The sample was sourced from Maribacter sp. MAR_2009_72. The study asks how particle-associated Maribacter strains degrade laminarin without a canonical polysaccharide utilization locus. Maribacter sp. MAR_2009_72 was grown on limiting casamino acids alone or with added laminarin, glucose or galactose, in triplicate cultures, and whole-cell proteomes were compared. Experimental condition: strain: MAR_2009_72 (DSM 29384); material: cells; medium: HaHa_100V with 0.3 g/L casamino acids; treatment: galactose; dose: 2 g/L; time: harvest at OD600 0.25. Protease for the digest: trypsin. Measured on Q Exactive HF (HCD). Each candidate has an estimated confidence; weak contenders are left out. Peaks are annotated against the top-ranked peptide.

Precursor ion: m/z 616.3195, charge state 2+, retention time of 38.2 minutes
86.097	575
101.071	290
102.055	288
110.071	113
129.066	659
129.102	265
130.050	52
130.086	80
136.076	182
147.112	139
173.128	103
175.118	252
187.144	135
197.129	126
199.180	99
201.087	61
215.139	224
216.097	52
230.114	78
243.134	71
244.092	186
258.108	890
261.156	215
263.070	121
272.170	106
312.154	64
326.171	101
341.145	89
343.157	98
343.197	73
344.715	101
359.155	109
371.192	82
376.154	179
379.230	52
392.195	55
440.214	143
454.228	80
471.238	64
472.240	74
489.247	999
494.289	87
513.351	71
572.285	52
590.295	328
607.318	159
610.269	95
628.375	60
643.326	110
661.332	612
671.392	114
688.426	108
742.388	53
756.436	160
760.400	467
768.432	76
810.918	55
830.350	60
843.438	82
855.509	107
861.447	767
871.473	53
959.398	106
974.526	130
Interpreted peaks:
| m/z | ion |
|---|---|
| 86.097 | immonium L/I |
| 101.071 | a2 |
| 102.055 | immonium E |
| 129.066 | b2 |
| 129.102 | y1-H2O |
| 130.086 | y1-NH3 |
| 147.112 | y1 |
| 187.144 | internal IT-CO |
| 197.129 | internal IT-H2O |
| 201.087 | internal AE |
| 215.139 | internal IT |
| 230.114 | a3 |
| 243.134 | internal EI |
| 258.108 | b3 |
| 261.156 | y3 |
| 343.197 | a4 |
| 371.192 | b4 |
| 392.195 | y4 |
| 454.228 | b5-H2O |
| 472.240 | b5 |
| 489.247 | y5 |
| 572.285 | y6-H2O |
| 590.295 | y6 |
| 607.318 | parent-H2O^2 |
| 643.326 | y7-H2O |
| 661.332 | y7 |
| 742.388 | y8-H2O |
| 760.400 | y8 |
| 843.438 | y9-H2O |
| 861.447 | y9 |
| 974.526 | y10 |
Assignment: GAEITVATPMGGK
P(correct): 0.99
PTMs: none; Molecular formula: C52H90N14O18S; Backbone bonds with an ion: 10 of 12; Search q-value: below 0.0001